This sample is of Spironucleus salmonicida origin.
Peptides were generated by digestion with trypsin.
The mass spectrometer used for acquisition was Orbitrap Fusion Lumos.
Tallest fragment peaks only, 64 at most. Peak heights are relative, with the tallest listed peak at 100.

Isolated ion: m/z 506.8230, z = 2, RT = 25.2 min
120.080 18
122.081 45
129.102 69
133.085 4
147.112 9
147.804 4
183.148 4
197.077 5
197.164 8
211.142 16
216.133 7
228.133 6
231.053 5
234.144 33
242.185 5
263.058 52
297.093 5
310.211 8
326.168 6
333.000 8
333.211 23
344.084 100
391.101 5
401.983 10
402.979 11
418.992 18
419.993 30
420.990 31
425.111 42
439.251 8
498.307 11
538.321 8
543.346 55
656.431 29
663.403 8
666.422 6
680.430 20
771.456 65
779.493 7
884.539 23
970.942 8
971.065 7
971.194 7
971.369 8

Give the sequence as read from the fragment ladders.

The neutral mass of the precursor (m/z 506.8230, 2+) is 1011.631 Da.

y ions: C-terminus first, starting mass water plus a proton (19.018):
y1 147.112: +128.094 = K
y2 234.144: +87.032 = S
y3 333.211: +99.067 = V
y5 543.346: +210.135 = a gap that fits L/I + P (order open)
y6 656.431: +113.085 = L/I
y7 771.456: +115.025 = D
y8 884.539: +113.083 = L/I
MH+ - last y ion: 128.10 = K

b series, read from the N-terminus, beginning at a proton (1.007):
b2 242.185: +241.178 = a gap that fits K + L/I (order open)
b? 680.430: +438.245 = a stretch that the mass alone does not identify
b? 779.493: +99.063 = V
From the end of the b ladder to the whole peptide (MH+, less water): 215.14 = a gap that fits K + S (order open)

So far the sequence reads KLDL<gap 210.135>VSK, with masses in place of the unread parts. Leu and Ile weigh the same, so both are written L.

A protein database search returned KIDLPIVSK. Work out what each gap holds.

PI accounts for the 210.135 gap (calc. 210.137).
Peptide mass: 1011.633 Da (calculated).

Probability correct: 99%
Identified fragments: 147.112 is y1; 234.144 is y2; 333.211 is y3; 543.346 is y5; 656.431 is y6; 771.456 is y7; 884.539 is y8; 242.185 is b2; 680.430 is b6; 779.493 is b7; 129.102 is y1-H2O; 216.133 is y2-H2O; 663.403 is b6-NH3; 498.307 is p-NH3++; 310.211 is internal-PIV; 326.168 is internal-DLP; 439.251 is internal-IDLP